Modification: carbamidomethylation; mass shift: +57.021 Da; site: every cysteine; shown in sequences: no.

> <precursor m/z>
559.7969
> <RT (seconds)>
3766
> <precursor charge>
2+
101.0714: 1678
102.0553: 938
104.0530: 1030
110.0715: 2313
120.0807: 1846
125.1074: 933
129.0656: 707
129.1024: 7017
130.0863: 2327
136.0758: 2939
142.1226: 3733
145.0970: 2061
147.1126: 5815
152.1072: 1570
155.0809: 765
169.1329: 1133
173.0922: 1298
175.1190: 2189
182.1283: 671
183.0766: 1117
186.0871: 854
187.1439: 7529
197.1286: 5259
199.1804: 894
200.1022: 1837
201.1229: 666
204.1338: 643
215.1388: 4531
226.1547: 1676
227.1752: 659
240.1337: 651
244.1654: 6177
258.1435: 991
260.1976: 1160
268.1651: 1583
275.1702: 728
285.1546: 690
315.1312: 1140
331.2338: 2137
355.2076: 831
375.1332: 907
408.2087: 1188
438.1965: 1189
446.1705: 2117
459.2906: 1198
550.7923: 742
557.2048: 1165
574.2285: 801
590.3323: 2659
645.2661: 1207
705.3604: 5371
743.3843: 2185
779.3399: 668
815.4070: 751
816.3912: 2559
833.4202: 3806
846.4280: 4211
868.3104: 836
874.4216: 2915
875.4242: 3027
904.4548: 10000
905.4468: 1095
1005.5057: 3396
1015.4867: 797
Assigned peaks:
147.1126 → y1 +K
260.1976 → y2 +I
331.2338 → y3 +A
459.2906 → y4 +Q
590.3323 → y5 +M
705.3604 → y6 +D
833.4202 → y7 +Q
904.4548 → y8 +A
1005.5057 → y9 +T
215.1388 → b2 +LT
129.1024 → y1-H2O
130.0863 → y1-NH3
815.4070 → y7-H2O
816.3912 → y7-NH3
408.2087 → y7-H2O++
197.1286 → b2-H2O
268.1651 → b3-H2O
187.1439 → a2
550.7923 → prec-H2O++
145.0970 → TA-CO internal
155.0809 → TA-H2O internal
173.0922 → TA internal
200.1022 → AQ internal
315.1312 → AQD internal
375.1332 → QDM internal
446.1705 → AQDM internal
101.0714 → imm. Q
104.0530 → imm. M
Call: LTAQDMQAIK
Probability correct: 99%
Mods: none; Error: -0.8 ppm; Share of listed intensity explained: 60%; Order not fixed by the main ion series: none

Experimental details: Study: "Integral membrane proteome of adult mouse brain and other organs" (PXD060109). The sample under study is from Mus musculus. Conditions of this sample: genotype: wild type; material: kidney; extract: integral membrane fraction (carbonate-extracted); time: adult. The digest was prepared with trypsin.